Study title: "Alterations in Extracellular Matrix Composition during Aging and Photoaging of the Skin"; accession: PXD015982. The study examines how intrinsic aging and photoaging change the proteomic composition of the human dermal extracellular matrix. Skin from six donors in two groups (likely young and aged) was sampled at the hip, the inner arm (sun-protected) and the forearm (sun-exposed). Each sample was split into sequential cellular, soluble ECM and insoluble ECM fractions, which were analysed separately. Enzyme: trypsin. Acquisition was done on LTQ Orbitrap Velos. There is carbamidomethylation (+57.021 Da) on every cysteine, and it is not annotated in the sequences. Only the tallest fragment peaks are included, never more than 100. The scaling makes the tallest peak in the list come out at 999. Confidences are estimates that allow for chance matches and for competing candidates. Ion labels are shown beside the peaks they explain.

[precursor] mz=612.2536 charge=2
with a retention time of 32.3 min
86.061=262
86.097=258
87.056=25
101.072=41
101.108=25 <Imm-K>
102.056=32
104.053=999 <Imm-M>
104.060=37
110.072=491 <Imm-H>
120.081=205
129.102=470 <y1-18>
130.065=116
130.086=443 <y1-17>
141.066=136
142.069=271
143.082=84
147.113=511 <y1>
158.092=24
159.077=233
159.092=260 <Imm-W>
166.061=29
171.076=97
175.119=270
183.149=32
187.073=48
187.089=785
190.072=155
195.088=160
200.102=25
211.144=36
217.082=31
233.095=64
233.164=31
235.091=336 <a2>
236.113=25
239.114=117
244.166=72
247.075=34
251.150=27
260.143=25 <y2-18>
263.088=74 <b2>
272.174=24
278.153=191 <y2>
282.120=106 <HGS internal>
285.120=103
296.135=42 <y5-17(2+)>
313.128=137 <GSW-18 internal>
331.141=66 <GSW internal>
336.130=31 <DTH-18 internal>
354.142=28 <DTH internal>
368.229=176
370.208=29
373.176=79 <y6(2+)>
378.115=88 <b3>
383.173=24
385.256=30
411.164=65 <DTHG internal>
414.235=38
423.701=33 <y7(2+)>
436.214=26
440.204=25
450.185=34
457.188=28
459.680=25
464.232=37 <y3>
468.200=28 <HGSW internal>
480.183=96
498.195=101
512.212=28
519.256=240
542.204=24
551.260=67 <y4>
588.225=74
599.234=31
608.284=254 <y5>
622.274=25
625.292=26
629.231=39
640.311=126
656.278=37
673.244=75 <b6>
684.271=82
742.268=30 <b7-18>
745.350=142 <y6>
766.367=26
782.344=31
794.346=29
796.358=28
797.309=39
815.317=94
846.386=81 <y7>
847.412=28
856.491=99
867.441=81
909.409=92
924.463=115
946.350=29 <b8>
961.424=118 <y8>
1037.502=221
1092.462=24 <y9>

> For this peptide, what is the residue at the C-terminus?
Lysine, K.

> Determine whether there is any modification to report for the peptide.
No reportable modification.

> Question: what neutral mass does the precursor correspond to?
1222.493 Da. Working: subtract the proton mass 1.00728 from the m/z, then multiply by 2.

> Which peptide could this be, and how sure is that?
MMDTHGSWMK
ID confidence: firm, 99%

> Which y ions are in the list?
y1, y2, y3, y4, y5, y6, y7, y8 and y9.

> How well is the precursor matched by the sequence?
The deviation from the calculated m/z of 612.2539 is -0.6 ppm.

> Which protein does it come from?
Olfactomedin-like protein 1 (OLFML1, Q6UWY5), residues 157 to 166.

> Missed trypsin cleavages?
Count: 0.